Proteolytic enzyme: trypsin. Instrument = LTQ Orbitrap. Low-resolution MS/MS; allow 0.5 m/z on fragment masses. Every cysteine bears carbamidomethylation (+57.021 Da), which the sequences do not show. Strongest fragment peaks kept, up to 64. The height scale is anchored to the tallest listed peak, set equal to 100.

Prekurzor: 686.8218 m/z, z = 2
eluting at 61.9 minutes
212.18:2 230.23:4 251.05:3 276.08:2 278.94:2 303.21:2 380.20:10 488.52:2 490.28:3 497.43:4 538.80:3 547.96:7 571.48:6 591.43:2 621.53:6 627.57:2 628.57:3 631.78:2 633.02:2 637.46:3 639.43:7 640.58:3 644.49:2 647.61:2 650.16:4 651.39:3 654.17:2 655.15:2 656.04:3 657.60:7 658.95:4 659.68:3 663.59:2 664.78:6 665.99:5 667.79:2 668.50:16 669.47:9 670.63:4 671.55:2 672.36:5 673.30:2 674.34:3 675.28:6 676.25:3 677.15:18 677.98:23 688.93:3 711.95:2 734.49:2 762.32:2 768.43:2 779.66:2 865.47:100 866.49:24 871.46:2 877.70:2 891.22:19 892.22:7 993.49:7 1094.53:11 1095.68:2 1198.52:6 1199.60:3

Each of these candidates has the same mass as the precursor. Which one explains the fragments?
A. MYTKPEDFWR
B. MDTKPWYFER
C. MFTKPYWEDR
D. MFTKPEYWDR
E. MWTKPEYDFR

D.

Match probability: 0.99
Matched peaks: 251.05 -> a2; 380.20 -> b3; 490.28 -> b4-H2O; 497.43 -> y7++; 547.96 -> y8++; 639.43 -> y4; 640.58 -> y4 isotope; 677.98 -> precursor-H2O++; 734.49 -> b6; 768.43 -> y5; 865.47 -> y6; 866.49 -> y6 isotope; 993.49 -> y7; 1094.53 -> y8; 1095.68 -> y8 isotope; 1198.52 -> b9; 1199.60 -> b9 isotope